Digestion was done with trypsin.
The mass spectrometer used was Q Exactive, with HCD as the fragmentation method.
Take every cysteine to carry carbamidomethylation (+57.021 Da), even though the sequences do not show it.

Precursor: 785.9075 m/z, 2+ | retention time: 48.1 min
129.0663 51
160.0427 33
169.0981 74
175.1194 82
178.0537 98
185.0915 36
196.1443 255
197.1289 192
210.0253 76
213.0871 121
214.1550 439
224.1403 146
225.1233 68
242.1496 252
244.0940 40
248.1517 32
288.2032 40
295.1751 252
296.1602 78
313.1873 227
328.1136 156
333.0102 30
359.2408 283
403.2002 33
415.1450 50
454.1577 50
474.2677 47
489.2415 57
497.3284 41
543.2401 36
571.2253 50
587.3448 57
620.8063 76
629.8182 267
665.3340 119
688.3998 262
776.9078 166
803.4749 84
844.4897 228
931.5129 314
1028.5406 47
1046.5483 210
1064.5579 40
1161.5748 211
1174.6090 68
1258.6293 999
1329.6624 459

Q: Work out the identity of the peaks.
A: internal-AP at 169.0981; y1 at 175.1194; internal-PD-CO at 185.0915; internal-PD at 213.0871; a2 at 214.1550; b2-H2O at 224.1403; b2-NH3 at 225.1233; b2 at 242.1496; y2 at 288.2032; b3-H2O at 295.1751; b3-NH3 at 296.1602; b3 at 313.1873; internal-PDD at 328.1136; y3 at 359.2408; internal-PDDS at 415.1450; y4 at 474.2677; y12-H2O^2 at 620.8063; y12^2 at 629.8182; y13^2 at 665.3340; y6 at 688.3998; prec-H2O^2 at 776.9078; y8 at 844.4897; y9 at 931.5129; y10-H2O at 1028.5406; y10 at 1046.5483; y11 at 1161.5748; y12 at 1258.6293; y13 at 1329.6624

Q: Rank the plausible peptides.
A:
1) QIAPDDSGVTLDALR, 0.99